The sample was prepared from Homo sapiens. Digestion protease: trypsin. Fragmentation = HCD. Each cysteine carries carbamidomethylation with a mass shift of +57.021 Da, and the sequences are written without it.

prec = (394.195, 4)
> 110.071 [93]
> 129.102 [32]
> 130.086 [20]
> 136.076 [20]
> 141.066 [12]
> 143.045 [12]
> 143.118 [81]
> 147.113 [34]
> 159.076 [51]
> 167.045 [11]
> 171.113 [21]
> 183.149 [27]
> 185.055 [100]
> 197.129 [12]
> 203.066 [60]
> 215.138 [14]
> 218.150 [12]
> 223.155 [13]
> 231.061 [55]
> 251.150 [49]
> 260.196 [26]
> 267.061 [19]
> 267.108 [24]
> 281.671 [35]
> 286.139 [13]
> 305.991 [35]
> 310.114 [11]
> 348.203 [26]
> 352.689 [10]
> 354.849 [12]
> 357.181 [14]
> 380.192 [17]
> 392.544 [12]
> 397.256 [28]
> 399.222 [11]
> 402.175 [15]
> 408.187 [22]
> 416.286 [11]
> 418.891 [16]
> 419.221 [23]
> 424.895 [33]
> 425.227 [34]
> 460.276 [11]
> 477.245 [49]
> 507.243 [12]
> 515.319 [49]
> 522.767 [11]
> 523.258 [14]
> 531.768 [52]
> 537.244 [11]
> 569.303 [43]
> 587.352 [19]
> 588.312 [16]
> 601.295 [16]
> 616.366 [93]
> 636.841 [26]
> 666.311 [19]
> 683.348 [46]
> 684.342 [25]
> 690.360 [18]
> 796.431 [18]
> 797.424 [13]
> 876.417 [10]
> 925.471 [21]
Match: N[Deamidated]DAPLHEINGDHLK
Estimated confidence: 0.99
Mods: deamidation on N1
Calculated mass: 1572.7532 Da
From protein: Glypican-4 (GPC4, O75487)
Protein positions: 45-58
Organism: Homo sapiens
Residues whose order the peaks leave open: N1-D2, G10-D11
Peak labels: 110.071 is imm. H; 129.102 is y1-H2O; 130.086 is y1-NH3; 147.113 is y1; 203.066 is a2; 231.061 is b2; 260.196 is y2; 310.114 is int GDH; 348.203 is int PLH; 354.849 is y9+++; 380.192 is int LHE; 392.544 is y10+++; 397.256 is y3; 424.895 is y11+++; 425.227 is y11+++ 13C; 477.245 is int PLHE; 522.767 is y9-H2O++; 523.258 is y9-NH3++; 531.768 is y9++; 569.303 is y5; 588.312 is y10++; 636.841 is y11++; 683.348 is y6; 796.431 is y7; 925.471 is y8